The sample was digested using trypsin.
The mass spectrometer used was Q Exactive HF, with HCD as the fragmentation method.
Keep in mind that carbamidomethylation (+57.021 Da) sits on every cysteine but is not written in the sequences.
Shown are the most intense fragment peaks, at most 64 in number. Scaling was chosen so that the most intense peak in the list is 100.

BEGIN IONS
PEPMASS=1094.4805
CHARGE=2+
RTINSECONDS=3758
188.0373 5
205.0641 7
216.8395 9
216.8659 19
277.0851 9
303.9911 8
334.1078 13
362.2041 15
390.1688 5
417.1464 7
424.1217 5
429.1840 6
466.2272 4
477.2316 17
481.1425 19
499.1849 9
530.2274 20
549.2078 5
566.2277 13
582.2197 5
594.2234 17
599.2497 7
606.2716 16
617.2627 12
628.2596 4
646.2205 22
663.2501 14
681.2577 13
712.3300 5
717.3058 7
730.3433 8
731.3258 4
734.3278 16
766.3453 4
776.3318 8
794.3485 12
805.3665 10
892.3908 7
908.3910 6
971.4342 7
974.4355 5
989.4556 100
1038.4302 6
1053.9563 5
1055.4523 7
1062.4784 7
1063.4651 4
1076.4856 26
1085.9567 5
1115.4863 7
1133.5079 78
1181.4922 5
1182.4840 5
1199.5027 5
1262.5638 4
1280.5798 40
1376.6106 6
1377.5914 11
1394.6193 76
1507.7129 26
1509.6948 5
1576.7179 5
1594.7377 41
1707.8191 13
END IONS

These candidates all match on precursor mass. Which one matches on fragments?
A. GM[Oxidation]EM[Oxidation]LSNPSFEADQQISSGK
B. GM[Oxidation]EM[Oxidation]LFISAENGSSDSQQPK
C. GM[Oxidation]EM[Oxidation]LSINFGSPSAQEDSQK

GM[Oxidation]EM[Oxidation]LSINFGSPSAQEDSQK, listed as C. Matched b and y ions: 8 for A, 6 for B and 23 for C.

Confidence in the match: very high, 99%
Fragment matches: 989.4556 (y9), 1133.5079 (y11), 1394.6193 (y13), 1594.7377 (y15), 1280.5798 (y12), 1507.7129 (y14), 1076.4856 (y10), 530.2274 (y10-NH3(2+)), 481.1425 (b4), 477.2316 (y4), 594.2234 (b5), 734.3278 (y6), 606.2716 (y5), 362.2041 (y3), 663.2501 (b6-H2O), 334.1078 (b3), 1707.8191 (y16), 681.2577 (b6), 566.2277 (a5), 794.3485 (b7), 617.2627 (b6-CH4SO), 1377.5914 (y13-NH3), 805.3665 (y7), 277.0851 (internal-M[Oxidation]E), 730.3433 (b7-CH4SO), 776.3318 (b7-H2O), 1062.4784 (p-CH4SO(2+)), 205.0641 (b2), 892.3908 (y8), 417.1464 (b4-CH4SO), 1115.4863 (y11-H2O), 717.3058 (y6-NH3), 971.4342 (y9-H2O), 1055.4523 (b9), 1038.4302 (b9-NH3), 908.3910 (b8), 1376.6106 (y13-H2O), 1576.7179 (y15-H2O), 1199.5027 (b11), 1182.4840 (b11-NH3), 424.1217 (internal-M[Oxidation]EM[Oxidation]), 1085.9567 (p-NH3(2+)), 1181.4922 (b11-H2O), 390.1688 (internal-EM[Oxidation]L), 766.3453 (a7), 628.2596 (internal-PSAQED), 1262.5638 (y12-H2O)